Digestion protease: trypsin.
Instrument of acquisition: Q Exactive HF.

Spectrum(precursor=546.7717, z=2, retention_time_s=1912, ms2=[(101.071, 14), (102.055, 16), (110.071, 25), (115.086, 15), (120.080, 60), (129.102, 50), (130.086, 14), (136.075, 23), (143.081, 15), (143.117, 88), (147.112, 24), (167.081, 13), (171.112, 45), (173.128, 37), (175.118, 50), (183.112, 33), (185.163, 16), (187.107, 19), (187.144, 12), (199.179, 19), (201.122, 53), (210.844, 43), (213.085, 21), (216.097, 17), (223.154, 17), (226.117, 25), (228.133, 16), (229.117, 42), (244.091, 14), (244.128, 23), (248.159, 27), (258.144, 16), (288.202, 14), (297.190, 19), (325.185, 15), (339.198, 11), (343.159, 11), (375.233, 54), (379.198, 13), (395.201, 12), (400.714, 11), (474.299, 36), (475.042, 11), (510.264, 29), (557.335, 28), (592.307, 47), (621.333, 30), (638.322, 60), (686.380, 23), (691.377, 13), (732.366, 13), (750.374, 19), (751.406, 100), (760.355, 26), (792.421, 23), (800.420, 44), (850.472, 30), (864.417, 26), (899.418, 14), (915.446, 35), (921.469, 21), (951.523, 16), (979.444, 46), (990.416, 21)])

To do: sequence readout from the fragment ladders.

Precursor (2+) at m/z 546.7717: neutral mass 1091.529 Da.

Stepping through the y ions from the C-terminus, beginning from water plus a proton (19.018):
y1 175.118: +156.100 = R
y2 288.202: +113.084 = L/I
y3 375.233: +87.031 = S
y4 474.299: +99.066 = V
y5 621.333: +147.034 = M(+15.99)
y6 750.374: +129.041 = E
y7 864.417: +114.043 = N
y8 979.444: +115.027 = D
Difference between MH+ and the last y ion: 113.09 = L/I

b series, read from the N-terminus, beginning at a proton (1.007):
b2 229.117: +228.110 = a gap that may be D + L/I, or E + V, or M + P (this step gives no order)
b3 343.159: +114.042 = N

The peptide assignment is LDNEM[Oxidation]VSLR, for which the calculated mass is 1091.528 Da. The steps do not tell L from I, so the letters chosen there are not shown by the ladders.

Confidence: high
Labelled peaks:
mz,ion
175.118,y1
288.202,y2
375.233,y3
474.299,y4
621.333,y5
750.374,y6
864.417,y7
979.444,y8
229.117,b2
343.159,b3
557.335,y5-CH4SO
686.380,y6-CH4SO
732.366,y6-H2O
800.420,y7-CH4SO
915.446,y8-CH4SO
201.122,a2
102.055,imm E